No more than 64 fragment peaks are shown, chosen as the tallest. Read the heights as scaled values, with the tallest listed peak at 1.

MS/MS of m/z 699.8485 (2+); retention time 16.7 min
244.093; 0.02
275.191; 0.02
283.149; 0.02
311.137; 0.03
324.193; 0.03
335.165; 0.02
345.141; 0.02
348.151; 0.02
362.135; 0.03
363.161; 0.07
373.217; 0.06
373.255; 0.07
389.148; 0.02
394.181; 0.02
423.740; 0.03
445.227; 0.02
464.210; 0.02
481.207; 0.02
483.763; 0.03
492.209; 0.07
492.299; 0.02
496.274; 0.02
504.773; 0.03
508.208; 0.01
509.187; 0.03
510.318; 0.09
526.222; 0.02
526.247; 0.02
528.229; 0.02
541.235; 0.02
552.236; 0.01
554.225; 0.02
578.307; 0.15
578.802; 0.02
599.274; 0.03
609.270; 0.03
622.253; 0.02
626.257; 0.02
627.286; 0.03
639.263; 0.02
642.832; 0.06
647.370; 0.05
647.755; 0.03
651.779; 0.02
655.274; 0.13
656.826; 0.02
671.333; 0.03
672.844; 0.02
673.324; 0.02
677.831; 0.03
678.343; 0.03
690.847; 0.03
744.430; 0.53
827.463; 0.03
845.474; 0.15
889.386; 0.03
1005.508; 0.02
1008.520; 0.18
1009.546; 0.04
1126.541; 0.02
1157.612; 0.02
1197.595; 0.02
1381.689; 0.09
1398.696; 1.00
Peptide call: GGEFYTPHHVVR, 0.99
PTMs: none
Chemical formula: C64H91N19O17
Calculated monoisotopic mass: 1397.6840 Da
Share of listed intensity explained: 64%
Cleavages seen: 9 of 11
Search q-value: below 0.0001
Taxon: Brucella abortus
Residues whose order the peaks leave open: V10-R12
Fragment assignments: 244.093 = b(3), 311.137 = int FY, 373.255 = y(3), 504.773 = y(8)²⁺, 510.318 = y(4), 554.225 = b(5), 578.307 = y(9)²⁺, 642.832 = y(10)²⁺, 647.370 = y(5), 655.274 = b(6), 671.333 = y(11)²⁺, 690.847 = prec-H2O²⁺, 744.430 = y(6), 827.463 = y(7)-H2O, 845.474 = y(7), 889.386 = b(8), 1398.696 = prec

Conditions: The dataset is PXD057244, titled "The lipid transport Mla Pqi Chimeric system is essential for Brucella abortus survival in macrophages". The material is from Brucella abortus. Sample conditions: material: cell lysate; extract: Strep-tag affinity pull-down of MpcA (MagStrep XT beads). Digestion enzyme: trypsin. Tandem mass spectra were obtained on timsTOF Pro.